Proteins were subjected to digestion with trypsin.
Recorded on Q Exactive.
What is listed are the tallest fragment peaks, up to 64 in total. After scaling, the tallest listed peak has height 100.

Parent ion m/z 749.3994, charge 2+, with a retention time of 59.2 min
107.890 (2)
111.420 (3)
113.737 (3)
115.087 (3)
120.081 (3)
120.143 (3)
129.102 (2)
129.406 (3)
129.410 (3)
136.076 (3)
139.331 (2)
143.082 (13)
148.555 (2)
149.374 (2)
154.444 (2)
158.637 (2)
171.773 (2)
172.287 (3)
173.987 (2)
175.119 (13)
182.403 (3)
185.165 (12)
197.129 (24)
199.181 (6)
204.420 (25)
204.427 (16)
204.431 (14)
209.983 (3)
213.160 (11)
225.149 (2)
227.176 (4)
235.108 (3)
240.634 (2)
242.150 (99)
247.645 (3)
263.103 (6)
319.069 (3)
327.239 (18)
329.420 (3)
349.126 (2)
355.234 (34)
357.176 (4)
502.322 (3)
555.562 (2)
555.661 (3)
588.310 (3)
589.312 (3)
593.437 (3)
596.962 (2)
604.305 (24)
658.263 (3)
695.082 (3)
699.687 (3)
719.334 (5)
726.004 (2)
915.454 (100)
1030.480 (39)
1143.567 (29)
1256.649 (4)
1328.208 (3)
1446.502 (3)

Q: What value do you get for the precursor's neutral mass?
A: Evaluating 2 × (m/z − 1.00728) gives 1496.784 Da.

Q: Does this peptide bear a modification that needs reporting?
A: Modifications to report: none.

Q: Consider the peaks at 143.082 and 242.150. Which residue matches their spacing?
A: The spacing comes out at 99.068. That corresponds to valine (V), residue mass 99.068.

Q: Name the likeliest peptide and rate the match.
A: AAVIIDPVDTQAER
Confidence in the match: 99%
Other contenders: none in contention

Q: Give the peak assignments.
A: a2 115.087, b2 143.082, y1 175.119, VI-28 internal 185.165, PV internal 197.129, II-28 internal 199.181, VI internal 213.160, II internal 227.176, b3 242.150, a4 327.239, b4 355.234, y5 604.305, y6 719.334, y8 915.454, y9 1030.480, y10 1143.567, y11 1256.649

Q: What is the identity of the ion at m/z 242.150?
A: mz=242.150; ion=b3; description=the first 3 residues (AAV), charge 1+

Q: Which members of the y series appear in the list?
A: y1, y5, y6, y8, y9, y10 and y11.

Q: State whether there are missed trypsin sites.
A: There are none.

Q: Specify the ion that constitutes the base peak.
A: The identity of the m/z 915.454 peak is y8: the last 8 residues (PVDTQAER), charge 1+.